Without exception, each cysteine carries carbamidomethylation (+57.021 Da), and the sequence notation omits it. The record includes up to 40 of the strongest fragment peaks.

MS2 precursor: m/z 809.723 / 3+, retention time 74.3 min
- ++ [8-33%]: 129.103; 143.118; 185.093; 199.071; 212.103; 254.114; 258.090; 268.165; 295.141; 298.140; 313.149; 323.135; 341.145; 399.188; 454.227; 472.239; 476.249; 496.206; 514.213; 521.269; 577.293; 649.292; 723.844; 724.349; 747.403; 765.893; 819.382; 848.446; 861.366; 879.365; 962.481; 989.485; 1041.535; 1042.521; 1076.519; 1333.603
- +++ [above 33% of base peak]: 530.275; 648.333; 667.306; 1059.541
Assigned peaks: [(476.25, "y_4"), (577.29, "y_5"), (648.33, "y_6"), (747.40, "y_7"), (848.45, "y_8"), (962.48, "y_9"), (1059.54, "y_10"), (530.28, "y_10²⁺"), (765.89, "y_15²⁺"), (129.10, "y_1-H2O"), (1041.54, "y_10-H2O"), (1042.52, "y_10-NH3"), (521.27, "y_10-H2O²⁺"), (199.07, "b_2-H2O"), (298.14, "b_3-H2O"), (399.19, "b_4-H2O"), (514.21, "b_5-H2O"), (879.37, "b_8-H2O"), (185.09, "int. PS"), (212.10, "int. PN"), (295.14, "int. PNT-H2O"), (313.15, "int. PNT"), (472.24, "int. PSSSL")]
Proposed peptide: ESVTDYTTPSSSLPNTVATNNTK
Certainty: fairly confident, 90%
Mods: none; Molecular formula: C101H163N27O42; Explained intensity: 57%; Organism: Homo sapiens; Order not shown by the fragments: E1-T8, P9-L13, N20-K23

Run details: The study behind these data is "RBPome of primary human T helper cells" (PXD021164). Sample organism: Homo sapiens. The sample: material: CD4+ T helper cells (TH0 culture); treatment: UV crosslinking; extract: oligo-dT RNA interactome capture eluate, RNase treated. Protease used: trypsin. How were the spectra acquired? On Q Exactive HF, using HCD.